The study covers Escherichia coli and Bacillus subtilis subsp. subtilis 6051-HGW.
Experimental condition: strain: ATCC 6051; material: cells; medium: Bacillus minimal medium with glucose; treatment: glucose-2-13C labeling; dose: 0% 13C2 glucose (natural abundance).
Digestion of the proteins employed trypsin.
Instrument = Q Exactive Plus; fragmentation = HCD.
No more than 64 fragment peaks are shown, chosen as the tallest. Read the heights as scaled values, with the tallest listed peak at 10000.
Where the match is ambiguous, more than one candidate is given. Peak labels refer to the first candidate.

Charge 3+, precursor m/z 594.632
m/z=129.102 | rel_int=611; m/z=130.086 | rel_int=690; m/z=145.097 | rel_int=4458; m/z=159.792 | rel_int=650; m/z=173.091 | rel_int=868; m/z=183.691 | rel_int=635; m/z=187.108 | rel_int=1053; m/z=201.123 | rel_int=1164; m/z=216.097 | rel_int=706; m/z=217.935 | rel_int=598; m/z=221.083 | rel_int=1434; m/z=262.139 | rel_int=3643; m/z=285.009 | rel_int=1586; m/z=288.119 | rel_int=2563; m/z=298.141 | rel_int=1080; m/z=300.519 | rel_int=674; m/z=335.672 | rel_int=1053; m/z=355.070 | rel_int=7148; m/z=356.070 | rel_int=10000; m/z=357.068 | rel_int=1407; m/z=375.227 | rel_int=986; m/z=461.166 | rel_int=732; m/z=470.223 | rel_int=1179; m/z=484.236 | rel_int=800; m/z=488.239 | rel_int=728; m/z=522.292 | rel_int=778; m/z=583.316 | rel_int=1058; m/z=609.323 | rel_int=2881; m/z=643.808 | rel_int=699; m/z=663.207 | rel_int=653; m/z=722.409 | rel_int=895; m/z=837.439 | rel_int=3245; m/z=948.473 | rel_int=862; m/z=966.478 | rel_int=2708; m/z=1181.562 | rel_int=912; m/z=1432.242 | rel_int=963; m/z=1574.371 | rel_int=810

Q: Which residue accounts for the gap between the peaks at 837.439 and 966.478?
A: The residue mass of glutamate (E) is 129.043, which matches the gap of 129.039.

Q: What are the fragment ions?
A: 262.139: y2 +DK, 375.227: y3 +I, 522.292: y4 +F, 609.323: y5 +S, 722.409: y6 +I, 837.439: y7 +D, 966.478: y8 +E, 1181.562: y10 +SQ, 173.091: b2 +TA, 288.119: b3 +D, 488.239: b5 +VT, 129.102: y1-H2O, 130.086: y1-NH3, 948.473: y8-H2O, 470.223: b5-H2O, 583.316: b6-H2O, 145.097: a2, 201.123: int(VT), 216.097: int(SQ)

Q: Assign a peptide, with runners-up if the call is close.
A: TADVTLSQEDISFIDK
Conf.: very high
Could also be: none

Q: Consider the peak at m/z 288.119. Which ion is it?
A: Ion: b3. m/z: 288.119. Corresponds to the first 3 residues (TAD), charge 1+.

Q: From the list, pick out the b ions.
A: b2, b3 and b5.